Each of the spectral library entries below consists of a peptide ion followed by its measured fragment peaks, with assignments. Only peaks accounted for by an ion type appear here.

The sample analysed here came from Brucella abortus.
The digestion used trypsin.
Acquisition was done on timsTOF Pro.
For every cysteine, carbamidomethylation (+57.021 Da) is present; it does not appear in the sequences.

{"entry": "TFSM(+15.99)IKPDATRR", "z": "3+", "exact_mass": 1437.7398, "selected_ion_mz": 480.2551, "peakList": [[358.20, 0.053, "y6++"], [397.55, 0.242, "y10+++"], [422.24, 0.169, "y7++"], [503.30, 0.060, "y4"], [624.30, 0.061, "b11-NH3++"], [637.36, 0.207, "y11-CH4SO++"], [669.36, 0.058, "y11++"], [698.36, 0.056, "y6-NH3"], [715.38, 0.288, "y6"], [843.48, 0.061, "y7"], [956.56, 0.262, "y8"], [1126.64, 1.000, "y10-CH4SO"], [1190.63, 0.497, "y10"]]}
Posterior probability: 99%

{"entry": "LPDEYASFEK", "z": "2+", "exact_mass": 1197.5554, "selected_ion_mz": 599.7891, "peakList": [[276.15, 0.048, "y2"], [342.13, 0.079, "internal PDE"], [581.29, 0.093, "y5"], [689.31, 0.094, "b6"], [744.36, 0.061, "y6"], [758.34, 0.072, "b7-H2O"], [873.41, 0.070, "y7"], [923.43, 0.088, "b8"], [988.43, 0.603, "y8"], [1085.48, 1.000, "y9"]]}
Posterior probability: 99%

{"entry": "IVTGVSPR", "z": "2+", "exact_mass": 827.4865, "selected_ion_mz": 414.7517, "peakList": [[255.14, 0.029, "y2-NH3"], [314.21, 0.019, "b3"], [342.17, 0.092, "y3-NH3"], [359.20, 0.031, "y3"], [371.23, 0.019, "b4"], [515.29, 0.188, "y5"], [599.32, 0.022, "y6-NH3"], [616.34, 1.000, "y6"], [715.41, 0.123, "y7"]]}
Posterior probability: 99%

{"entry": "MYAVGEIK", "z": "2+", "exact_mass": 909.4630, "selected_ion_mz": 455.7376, "peakList": [[242.19, 0.083, "y2-H2O"], [295.11, 0.125, "b2"], [300.16, 0.123, "internal GEI"], [366.15, 0.186, "b3"], [371.23, 0.085, "y3-H2O"], [399.22, 0.097, "internal VGEI"], [545.33, 0.221, "y5"], [616.37, 1.000, "y6"], [779.43, 0.789, "y7"]]}
Posterior probability: 99%

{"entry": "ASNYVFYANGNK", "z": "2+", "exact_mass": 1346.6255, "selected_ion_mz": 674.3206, "peakList": [[273.12, 0.073, "b3"], [301.15, 0.031, "y3-NH3"], [311.14, 0.028, "internal FY"], [349.15, 0.034, "internal YAN"], [365.15, 0.047, "internal SNY"], [377.18, 0.032, "internal NYV"], [408.19, 0.079, "a4"], [432.23, 0.157, "y4"], [436.18, 0.249, "b4"], [486.23, 0.064, "y5-NH3"], [503.26, 0.184, "y5"], [507.26, 0.092, "a5"], [517.24, 0.050, "b5-H2O"], [535.25, 0.098, "b5"], [649.29, 0.036, "y6-NH3"], [666.32, 0.419, "y6"], [796.37, 0.073, "y7-NH3"], [813.39, 1.000, "y7"], [845.38, 0.034, "b7"], [912.46, 0.395, "y8"], [1075.52, 0.110, "y9"]]}
Posterior probability: 99%